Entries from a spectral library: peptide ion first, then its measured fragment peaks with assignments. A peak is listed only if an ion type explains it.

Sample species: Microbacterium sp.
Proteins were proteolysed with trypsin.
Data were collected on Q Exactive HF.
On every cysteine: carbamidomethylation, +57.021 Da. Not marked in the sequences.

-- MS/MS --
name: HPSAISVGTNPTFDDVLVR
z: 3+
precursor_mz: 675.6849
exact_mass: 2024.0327
1061.562=100 y9
235.119=80 b2
863.464=64 y7
175.119=45 y1
716.397=33 y6
486.340=24 y4
601.367=24 y5
946.481=23 b10-H2O
593.305=23 b6
575.292=19 b6-H2O
749.392=18 b8
850.448=18 b9
832.433=12 b9-H2O
692.366=10 b7
506.272=9 b5
1043.554=9 y9-H2O
274.186=9 y2
387.271=8 y3
947.460=8 b10-NH3
370.244=7 y3-NH3
Reliability: 99%

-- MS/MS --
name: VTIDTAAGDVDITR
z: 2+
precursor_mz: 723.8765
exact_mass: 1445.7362
846.433=100 y8
201.123=82 b2
775.390=78 y7
175.119=72 y1
1133.548=66 y11
1018.528=57 y10
229.118=52 int. ID
173.128=36 a2
917.477=31 y9
1246.607=29 y12
603.343=26 y5
389.248=23 y3
530.281=23 b5
330.165=21 int. TID
328.186=21 int. VDI
183.112=19 b2-H2O
312.157=17 int. TID-H2O
Reliability: 99%

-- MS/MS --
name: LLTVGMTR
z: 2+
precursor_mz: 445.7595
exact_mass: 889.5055
86.097=100 imm. L/I
199.180=32 a2
664.346=26 y6
72.081=18 imm. V
464.228=16 y4
227.175=11 b2
175.120=10 y1
563.301=8 y5
74.061=5 imm. T
310.211=4 b3-H2O
259.142=3 y2-NH3
777.431=2 y7
158.094=2 y1-NH3
Reliability: 99%

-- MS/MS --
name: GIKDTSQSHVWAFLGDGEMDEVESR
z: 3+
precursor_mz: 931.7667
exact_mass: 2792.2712
1223.486=100 y11
1051.436=52 y9
1336.569=38 y12
1483.639=27 y13
262.152=27 y2
865.373=25 y7
1166.461=21 y10
619.307=21 y5
1740.780=20 y15
1554.684=17 y14
734.333=15 y6
1053.540=15 b10
490.265=12 y4
414.233=10 b4
954.460=9 b9
1310.639=8 b12
391.193=8 y3
258.124=8 int. WA
405.192=7 int. WAF
994.416=7 y8
1239.596=6 b11
729.365=5 b13 2+
244.129=3 int. KD
1205.472=3 y11-H2O
237.135=3 int. HV
1457.732=3 b13
1839.834=2 y16
601.298=2 y5-H2O
515.283=2 b5
225.098=2 int. SH
219.113=2 int. AF
324.167=2 int. SHV
230.130=2 int. WA-CO
817.393=2 b8
655.827=2 b12 2+
217.081=2 int. DT
477.739=2 b9 2+
396.223=2 b4-H2O
281.197=1 b3-H2O
Reliability: 99%